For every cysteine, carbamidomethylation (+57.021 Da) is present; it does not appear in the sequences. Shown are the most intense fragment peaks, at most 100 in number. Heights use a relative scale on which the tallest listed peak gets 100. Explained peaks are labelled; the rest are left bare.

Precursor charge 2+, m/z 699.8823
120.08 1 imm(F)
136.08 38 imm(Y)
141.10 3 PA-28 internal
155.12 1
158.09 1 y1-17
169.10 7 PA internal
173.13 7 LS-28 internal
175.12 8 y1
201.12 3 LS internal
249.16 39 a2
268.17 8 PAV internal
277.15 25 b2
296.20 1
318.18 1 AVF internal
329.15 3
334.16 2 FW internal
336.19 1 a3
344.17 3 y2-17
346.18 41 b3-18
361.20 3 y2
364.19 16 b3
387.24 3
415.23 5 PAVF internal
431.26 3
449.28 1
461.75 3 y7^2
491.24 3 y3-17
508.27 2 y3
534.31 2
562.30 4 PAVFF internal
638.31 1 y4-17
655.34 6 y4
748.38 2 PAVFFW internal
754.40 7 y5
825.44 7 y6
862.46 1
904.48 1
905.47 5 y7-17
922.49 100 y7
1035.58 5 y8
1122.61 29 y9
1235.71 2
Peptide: YLSIPAVFFWR
Assignment confidence: 0.99
Calculated mass: 1397.7496 Da | Mass error: +0.3 ppm | Protein match: UDP-glucuronosyltransferase 1A4 (UGT1A4, P22310) | Residues: 164-174 | Order taken from the database: Y1-L2

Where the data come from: Sample organism: Homo sapiens. The sample: clinical group: histologically normal; time: adult; material: liver; extract: SDS-PAGE gel protein fractionation; method: gel fractionation, LTQ Orbitrap Elite; fraction: 10. Proteolysis: trypsin. Precursor fragmentation: HCD.